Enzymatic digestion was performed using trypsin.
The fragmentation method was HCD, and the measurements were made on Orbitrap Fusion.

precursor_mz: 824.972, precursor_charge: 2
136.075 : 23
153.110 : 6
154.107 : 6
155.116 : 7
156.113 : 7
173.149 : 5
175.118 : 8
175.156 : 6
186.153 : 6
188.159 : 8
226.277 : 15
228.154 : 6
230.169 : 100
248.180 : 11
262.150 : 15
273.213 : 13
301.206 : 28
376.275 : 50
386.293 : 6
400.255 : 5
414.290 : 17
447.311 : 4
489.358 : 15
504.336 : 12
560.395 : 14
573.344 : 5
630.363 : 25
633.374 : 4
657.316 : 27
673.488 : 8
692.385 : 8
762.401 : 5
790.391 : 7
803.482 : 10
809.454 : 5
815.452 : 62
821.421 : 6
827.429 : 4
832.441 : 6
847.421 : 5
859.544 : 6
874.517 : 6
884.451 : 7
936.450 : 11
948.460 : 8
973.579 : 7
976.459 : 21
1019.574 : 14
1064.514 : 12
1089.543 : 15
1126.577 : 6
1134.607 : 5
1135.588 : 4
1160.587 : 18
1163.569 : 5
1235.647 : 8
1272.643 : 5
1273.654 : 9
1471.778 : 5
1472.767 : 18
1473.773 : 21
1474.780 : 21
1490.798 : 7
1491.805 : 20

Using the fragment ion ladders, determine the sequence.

At charge 2+, a precursor m/z of 824.972 gives a neutral mass of 1647.929 Da.

y ladder, read from the C-terminal end, beginning with water plus a proton (19.018):
y1 376.275: +357.257 = K(+229.16)
y2 489.358: +113.083 = L/I
y3 560.395: +71.037 = A
y4 673.488: +113.093 = L/I
y6 859.544: +186.056 = maybe A + D, or E + G; order not shown
y7 1019.574: +160.030 = C(+57.02)
y8 1134.607: +115.033 = D
y9 1235.647: +101.040 = T
From the last y ion to the intact peptide (MH+): 413.29 = maybe A + L/I, after taking off the terminal +229.16; order not shown

From the N-terminus, the b series, with one proton (1.007) as its origin:
b1 301.206: +300.199 = A with the terminal +229.16
b2 414.290: +113.084 = L/I
b4 630.363: +216.073 = maybe D + T, or E + S; order not shown
b5 790.391: +160.028 = C(+57.02)
b6 847.421: +57.030 = G
b7 976.459: +129.038 = E
b8 1089.543: +113.084 = L/I
b9 1160.587: +71.044 = A
b10 1273.654: +113.067 = L/I
Going from the last b ion to the whole peptide (MH+ minus water): 357.27 = K(+229.16)

The matched peptide is [TMT6plex]-ALTDC[Carbamidomethyl]GELALK[TMT6plex], calculated mass 1647.927 Da. The mass differences alone cannot distinguish L from I.

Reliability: 99%
Matched peaks:
- 230.169: whole tag
- 273.213: a1
- 301.206: b1
- 376.275: y1
- 386.293: a2
- 414.290: b2
- 489.358: y2
- 560.395: y3
- 630.363: b4
- 673.488: y4
- 762.401: a5
- 790.391: b5
- 847.421: b6
- 859.544: y6
- 948.460: a7
- 976.459: b7
- 1019.574: y7
- 1089.543: b8
- 1134.607: y8
- 1160.587: b9
- 1235.647: y9
- 1273.654: b10